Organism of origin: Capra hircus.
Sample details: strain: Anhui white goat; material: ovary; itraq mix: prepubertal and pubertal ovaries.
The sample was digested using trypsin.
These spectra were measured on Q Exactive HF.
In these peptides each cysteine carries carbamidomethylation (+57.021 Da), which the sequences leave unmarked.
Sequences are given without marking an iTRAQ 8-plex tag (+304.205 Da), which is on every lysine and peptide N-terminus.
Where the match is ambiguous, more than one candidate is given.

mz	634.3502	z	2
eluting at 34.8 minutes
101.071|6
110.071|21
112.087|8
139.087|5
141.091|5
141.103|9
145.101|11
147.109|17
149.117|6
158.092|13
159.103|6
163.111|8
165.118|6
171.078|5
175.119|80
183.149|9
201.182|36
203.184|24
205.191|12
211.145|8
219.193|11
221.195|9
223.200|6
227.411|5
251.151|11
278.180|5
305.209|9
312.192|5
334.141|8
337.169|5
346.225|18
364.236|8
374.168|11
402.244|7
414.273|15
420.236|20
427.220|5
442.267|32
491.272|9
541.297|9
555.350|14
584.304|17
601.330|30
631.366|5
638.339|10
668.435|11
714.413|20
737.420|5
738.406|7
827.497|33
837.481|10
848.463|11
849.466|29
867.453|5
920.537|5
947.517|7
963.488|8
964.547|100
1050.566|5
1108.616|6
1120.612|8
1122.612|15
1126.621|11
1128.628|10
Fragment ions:
101.071 → imm(Q)
112.087 → imm(R-NH3)
158.092 → y1-NH3
175.119 → y1
305.209 → tag ion
402.244 → y3
420.236 → b1
491.272 → b2
638.339 → b3
737.420 → b4
848.463 → y7
Putative peptide: DAFVEQVR (very likely)
Explained intensity: 20%